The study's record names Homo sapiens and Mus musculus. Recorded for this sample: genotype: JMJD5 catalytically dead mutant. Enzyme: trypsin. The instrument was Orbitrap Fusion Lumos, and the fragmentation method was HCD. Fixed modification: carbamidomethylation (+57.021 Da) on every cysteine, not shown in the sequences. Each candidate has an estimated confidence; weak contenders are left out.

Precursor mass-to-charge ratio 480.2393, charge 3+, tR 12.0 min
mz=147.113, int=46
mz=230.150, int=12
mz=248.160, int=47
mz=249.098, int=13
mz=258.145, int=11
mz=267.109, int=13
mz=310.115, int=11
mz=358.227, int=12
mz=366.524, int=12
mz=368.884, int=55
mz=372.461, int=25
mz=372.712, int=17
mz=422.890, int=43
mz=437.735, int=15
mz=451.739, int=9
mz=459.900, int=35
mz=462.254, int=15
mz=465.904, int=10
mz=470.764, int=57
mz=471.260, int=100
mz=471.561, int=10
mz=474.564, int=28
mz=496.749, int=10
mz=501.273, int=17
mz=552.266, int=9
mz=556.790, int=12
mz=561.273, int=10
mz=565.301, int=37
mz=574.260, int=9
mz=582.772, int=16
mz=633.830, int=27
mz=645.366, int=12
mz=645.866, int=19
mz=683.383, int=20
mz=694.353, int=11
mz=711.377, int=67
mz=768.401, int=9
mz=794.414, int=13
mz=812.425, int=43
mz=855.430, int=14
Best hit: [+43.0058]-EHQVVRNEEQK [weak, 50%]
Peak assignments:
147.113: y1
422.890: y10^3+
565.301: y9^2+
474.564: precursor-17^3+
633.830: y10^2+
501.273: y8^2+
582.772: b9^2+
556.790: y9-17^2+
310.115: b2
258.145: y2-17
451.739: y7^2+
574.260: b9-17^2+